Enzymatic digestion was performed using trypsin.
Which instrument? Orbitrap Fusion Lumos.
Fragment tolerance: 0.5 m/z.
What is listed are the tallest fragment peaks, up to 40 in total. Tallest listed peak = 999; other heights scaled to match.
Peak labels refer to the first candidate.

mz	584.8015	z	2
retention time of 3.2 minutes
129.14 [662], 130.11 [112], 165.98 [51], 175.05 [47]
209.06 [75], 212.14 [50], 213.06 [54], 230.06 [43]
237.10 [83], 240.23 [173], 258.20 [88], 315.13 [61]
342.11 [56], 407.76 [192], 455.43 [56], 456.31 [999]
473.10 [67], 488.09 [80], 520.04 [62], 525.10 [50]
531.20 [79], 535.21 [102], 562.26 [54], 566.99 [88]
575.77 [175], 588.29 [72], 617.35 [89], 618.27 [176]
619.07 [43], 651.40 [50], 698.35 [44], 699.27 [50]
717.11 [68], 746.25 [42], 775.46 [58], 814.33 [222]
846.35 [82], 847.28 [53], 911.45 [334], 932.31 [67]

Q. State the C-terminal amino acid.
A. Arginine, symbol R.

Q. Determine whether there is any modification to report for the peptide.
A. No modifications to list.

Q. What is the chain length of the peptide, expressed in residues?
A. The peptide is 10 residues long.

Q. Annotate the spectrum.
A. {"175.05": "y1", "230.06": "a2", "240.23": "b2-H2O", "258.20": "b2", "407.76": "y7²⁺", "456.31": "y8²⁺", "473.10": "y4", "575.77": "parent-H2O²⁺", "588.29": "y5", "699.27": "y6-H2O", "717.11": "y6", "814.33": "y7", "911.45": "y8"}

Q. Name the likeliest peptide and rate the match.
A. KEPPEDVAQR - 0.99

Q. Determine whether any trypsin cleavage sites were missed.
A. Yes; the enzyme missed 1, after K1.

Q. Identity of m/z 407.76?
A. m/z 407.76 is due to y7²⁺, that is, the last 7 residues (PEDVAQR), charge 2+.

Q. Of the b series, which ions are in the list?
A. b2.